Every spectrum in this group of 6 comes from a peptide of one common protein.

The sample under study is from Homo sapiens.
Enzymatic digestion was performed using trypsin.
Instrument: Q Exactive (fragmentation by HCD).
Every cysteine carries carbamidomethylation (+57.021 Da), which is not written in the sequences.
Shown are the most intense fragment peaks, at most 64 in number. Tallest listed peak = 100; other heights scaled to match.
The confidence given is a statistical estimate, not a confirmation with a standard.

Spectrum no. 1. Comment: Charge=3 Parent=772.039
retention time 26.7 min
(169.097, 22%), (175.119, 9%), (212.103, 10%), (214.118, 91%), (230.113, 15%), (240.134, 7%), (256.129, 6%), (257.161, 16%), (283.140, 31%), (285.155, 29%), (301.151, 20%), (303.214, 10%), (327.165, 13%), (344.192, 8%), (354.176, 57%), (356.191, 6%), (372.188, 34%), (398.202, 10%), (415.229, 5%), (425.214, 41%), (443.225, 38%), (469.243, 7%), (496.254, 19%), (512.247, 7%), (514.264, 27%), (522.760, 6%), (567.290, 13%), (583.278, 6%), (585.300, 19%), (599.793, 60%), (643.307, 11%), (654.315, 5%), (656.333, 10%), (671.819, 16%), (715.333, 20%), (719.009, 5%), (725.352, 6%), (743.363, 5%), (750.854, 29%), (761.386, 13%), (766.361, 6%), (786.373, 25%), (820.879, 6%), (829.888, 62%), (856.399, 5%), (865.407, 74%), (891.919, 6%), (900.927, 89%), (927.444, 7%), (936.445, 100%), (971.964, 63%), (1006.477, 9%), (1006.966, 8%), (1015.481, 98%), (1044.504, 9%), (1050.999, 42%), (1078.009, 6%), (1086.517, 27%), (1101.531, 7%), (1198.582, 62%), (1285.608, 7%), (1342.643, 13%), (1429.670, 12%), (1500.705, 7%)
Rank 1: AAAASAAAASAASGSPGPGEGSAGGEKR
Reliability: confident
Ion assignments: 175.119 (y_1); 212.103 (GPG internal); 214.118 (b_3); 230.113 (AAS internal); 257.161 (a_4); 285.155 (b_4); 301.151 (AAAS internal); 303.214 (y_2); 344.192 (a_5); 354.176 (b_5-H2O); 372.188 (b_5); 415.229 (y_3-NH3); 425.214 (b_6-H2O); 443.225 (b_6); 496.254 (b_7-H2O); 514.264 (b_7); 522.760 (y_11++); 567.290 (b_8-H2O); 585.300 (b_8); 599.793 (y_13++); 643.307 (y_14++); 656.333 (b_9); 671.819 (y_15++); 715.333 (y_16++); 725.352 (b_10-H2O); 743.363 (b_10); 750.854 (y_17++); 761.386 (y_8); 766.361 (prec-NH3+++); 786.373 (y_18++); 820.879 (y_19-H2O++); 829.888 (y_19++); 856.399 (y_20-H2O++); 865.407 (y_20++); 891.919 (y_21-H2O++); 900.927 (y_21++); 927.444 (y_22-H2O++); 936.445 (y_22++); 971.964 (y_23++); 1006.477 (y_24-H2O++); 1006.966 (y_24-NH3++); 1015.481 (y_24++); 1044.504 (y_11); 1050.999 (y_25++); 1078.009 (y_26-NH3++); 1086.517 (y_26++); 1101.531 (y_12); 1198.582 (y_13); 1285.608 (y_14); 1342.643 (y_15); 1429.670 (y_16); 1500.705 (y_17)

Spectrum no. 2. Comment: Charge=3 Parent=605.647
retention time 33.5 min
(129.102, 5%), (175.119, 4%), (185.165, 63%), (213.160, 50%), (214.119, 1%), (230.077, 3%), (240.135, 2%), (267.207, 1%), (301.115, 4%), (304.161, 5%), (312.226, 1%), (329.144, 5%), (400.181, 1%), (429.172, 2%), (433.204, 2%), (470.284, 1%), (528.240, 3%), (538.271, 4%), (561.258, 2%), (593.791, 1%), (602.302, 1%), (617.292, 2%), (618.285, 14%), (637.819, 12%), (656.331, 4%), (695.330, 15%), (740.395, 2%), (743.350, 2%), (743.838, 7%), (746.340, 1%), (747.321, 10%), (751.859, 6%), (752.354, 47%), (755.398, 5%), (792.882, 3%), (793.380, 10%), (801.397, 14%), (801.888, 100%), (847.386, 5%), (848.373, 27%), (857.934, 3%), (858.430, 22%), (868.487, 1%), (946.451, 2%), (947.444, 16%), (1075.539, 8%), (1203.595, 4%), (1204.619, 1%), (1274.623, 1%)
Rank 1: VLVNDAQKVTEGQQ[+0.9840]ER
Reliability: probable
Ion assignments: 175.119 (y_1); 185.165 (a_2); 213.160 (b_2); 214.119 (VN internal); 230.077 (ND internal); 301.115 (NDA internal); 304.161 (y_2); 312.226 (b_3); 329.144 (VND internal); 400.181 (VNDA internal); 429.172 (NDAQ internal); 433.204 (y_3); 538.271 (y_9++); 561.258 (y_4); 593.791 (y_10-NH3++); 602.302 (y_10++); 618.285 (y_5); 637.819 (y_11++); 695.330 (y_12++); 740.395 (b_7); 743.350 (y_13-H2O++); 743.838 (y_13-NH3++); 747.321 (y_6); 752.354 (y_13++); 792.882 (y_14-H2O++); 793.380 (y_14-NH3++); 801.888 (y_14++); 848.373 (y_7); 858.430 (y_15++); 868.487 (b_8); 947.444 (y_8); 1075.539 (y_9); 1203.595 (y_10); 1274.623 (y_11)

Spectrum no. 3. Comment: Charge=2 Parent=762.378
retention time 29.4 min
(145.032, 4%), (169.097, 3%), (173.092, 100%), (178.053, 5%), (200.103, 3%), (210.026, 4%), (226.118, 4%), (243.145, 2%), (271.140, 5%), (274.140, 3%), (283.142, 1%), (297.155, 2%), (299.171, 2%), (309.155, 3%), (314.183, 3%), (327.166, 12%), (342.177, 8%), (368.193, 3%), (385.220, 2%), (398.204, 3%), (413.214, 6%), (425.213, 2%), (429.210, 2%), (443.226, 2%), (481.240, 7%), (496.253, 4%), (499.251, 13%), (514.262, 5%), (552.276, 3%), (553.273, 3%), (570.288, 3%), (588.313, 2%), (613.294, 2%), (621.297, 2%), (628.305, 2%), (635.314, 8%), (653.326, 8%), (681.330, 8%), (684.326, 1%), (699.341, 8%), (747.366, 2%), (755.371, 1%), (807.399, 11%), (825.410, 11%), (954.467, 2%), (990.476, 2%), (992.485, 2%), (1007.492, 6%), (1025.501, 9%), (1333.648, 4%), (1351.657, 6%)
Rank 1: GAAAAATGQPGTAPAGTPG
Reliability: confident
Ion assignments: 169.097 (AP internal); 173.092 (y_2); 200.103 (b_3); 226.118 (QP internal); 243.145 (a_4); 271.140 (b_4); 274.140 (y_3); 283.142 (GQP internal); 297.155 (APAG internal); 314.183 (a_5); 327.166 (PGTA internal); 342.177 (b_5); 385.220 (a_6); 413.214 (b_6); 481.240 (y_6-H2O); 496.253 (b_7-H2O); 499.251 (y_6); 514.262 (b_7); 552.276 (y_7-H2O); 553.273 (b_8-H2O); 570.288 (y_7); 653.326 (y_8-H2O); 681.330 (b_9-H2O); 699.341 (b_9); 807.399 (y_10-H2O); 825.410 (y_10); 954.467 (b_12); 992.485 (y_12-H2O); 1007.492 (b_13-H2O); 1025.501 (b_13); 1333.648 (b_17-H2O); 1351.657 (b_17)

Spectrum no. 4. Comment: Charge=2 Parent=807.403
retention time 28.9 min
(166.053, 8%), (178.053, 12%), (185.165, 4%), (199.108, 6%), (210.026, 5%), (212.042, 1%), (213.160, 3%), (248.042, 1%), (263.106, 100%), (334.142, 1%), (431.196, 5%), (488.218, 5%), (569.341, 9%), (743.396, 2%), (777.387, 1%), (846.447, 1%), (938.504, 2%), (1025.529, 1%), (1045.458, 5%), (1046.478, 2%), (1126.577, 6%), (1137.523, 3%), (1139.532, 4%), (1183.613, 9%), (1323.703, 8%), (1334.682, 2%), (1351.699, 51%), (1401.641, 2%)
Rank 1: IVAERPGTNSTGPAPM[+15.9949]
Reliability: confident
Ion assignments: 166.053 (y_1); 185.165 (a_2); 199.108 (y_2-CH4SO); 213.160 (b_2); 263.106 (y_2); 334.142 (y_3); 431.196 (y_4); 488.218 (y_5); 569.341 (b_5); 938.504 (b_9); 1025.529 (b_10); 1045.458 (y_11); 1126.577 (b_11); 1183.613 (b_12); 1323.703 (a_14); 1334.682 (b_14-NH3); 1351.699 (b_14); 1401.641 (y_14)

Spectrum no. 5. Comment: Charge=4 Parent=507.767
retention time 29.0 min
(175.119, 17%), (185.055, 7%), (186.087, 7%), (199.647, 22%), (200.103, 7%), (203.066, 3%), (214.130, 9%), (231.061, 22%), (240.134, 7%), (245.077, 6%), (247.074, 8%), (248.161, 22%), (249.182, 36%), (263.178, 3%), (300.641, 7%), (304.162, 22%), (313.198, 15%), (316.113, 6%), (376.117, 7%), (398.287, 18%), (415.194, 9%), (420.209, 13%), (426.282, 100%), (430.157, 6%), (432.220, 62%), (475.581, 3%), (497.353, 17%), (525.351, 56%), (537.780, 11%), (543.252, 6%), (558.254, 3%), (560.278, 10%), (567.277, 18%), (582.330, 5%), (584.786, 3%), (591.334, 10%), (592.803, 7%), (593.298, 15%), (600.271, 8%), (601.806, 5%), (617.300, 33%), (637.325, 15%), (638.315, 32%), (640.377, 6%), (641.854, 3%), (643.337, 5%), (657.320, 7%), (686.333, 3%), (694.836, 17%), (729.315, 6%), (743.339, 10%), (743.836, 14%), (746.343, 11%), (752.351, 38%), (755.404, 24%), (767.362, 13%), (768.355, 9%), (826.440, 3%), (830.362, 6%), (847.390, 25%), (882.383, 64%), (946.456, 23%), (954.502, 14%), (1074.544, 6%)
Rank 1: GRVLVN[+0.9840]DAQKVTEGQQER
Reliability: confident
Ion assignments: 175.119 (y_1); 186.087 (GQ internal); 200.103 (AQ internal); 203.066 (N[+0.9840]D-CO internal); 214.130 (b_2); 231.061 (N[+0.9840]D internal); 263.178 (b_5++); 300.641 (y_5-NH3++); 304.162 (y_2); 313.198 (b_3); 398.287 (a_4); 415.194 (y_3-NH3); 426.282 (b_4); 430.157 (N[+0.9840]DAQ internal); 432.220 (y_3); 497.353 (a_5); 525.351 (b_5); 537.780 (y_9++); 543.252 (y_4-NH3); 560.278 (y_4); 582.330 (b_11-H2O++); 591.334 (b_11++); 592.803 (y_10-H2O++); 593.298 (y_10-NH3++); 600.271 (y_5-NH3); 601.806 (y_10++); 617.300 (y_5); 637.325 (y_11++); 640.377 (b_6); 641.854 (b_12++); 686.333 (y_12-NH3++); 694.836 (y_12++); 729.315 (y_6-NH3); 743.836 (y_13-NH3++); 746.343 (y_6); 752.351 (y_13++); 755.404 (b_7); 826.440 (b_8); 830.362 (y_7-NH3); 847.390 (y_7); 946.456 (y_8); 954.502 (b_9); 1074.544 (y_9)

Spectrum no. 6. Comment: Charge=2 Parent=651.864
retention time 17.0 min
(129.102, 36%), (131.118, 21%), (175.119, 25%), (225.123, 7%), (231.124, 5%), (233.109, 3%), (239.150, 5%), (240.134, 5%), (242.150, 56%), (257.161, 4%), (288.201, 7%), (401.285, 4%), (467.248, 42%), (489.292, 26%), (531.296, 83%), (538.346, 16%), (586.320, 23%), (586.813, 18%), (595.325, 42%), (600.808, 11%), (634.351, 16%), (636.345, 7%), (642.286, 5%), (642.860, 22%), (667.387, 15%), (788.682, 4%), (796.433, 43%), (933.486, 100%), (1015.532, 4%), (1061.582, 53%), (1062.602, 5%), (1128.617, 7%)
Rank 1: IQKHQ[+0.9840]EHILR
Reliability: confident
Ion assignments: 175.119 (y_1); 225.123 (b_2-NH3); 242.150 (b_2); 257.161 (QK internal); 288.201 (y_2); 401.285 (y_3); 467.248 (y_7++); 489.292 (b_4-H2O); 531.296 (y_8++); 538.346 (y_4); 586.320 (y_9-H2O++); 586.813 (y_9-NH3++); 595.325 (y_9++); 636.345 (b_5); 642.860 (prec-H2O++); 667.387 (y_5); 796.433 (y_6); 933.486 (y_7); 1015.532 (b_8); 1061.582 (y_8); 1128.617 (b_9)

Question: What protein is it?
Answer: Transcription intermediary factor 1-beta (TRIM28, Q13263).

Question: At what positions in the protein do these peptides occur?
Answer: AAAASAAAASAASGSPGPGEGSAGGEKR (5-32), GRVLVNDAQKVTEGQQER (310-327), VLVNDAQKVTEGQQER (312-327), IQKHQEHILR (338-347), IVAERPGTNSTGPAPM (408-423), GAAAAATGQPGTAPAGTPG (525-543).

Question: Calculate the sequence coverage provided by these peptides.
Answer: 91/835 residues (11%).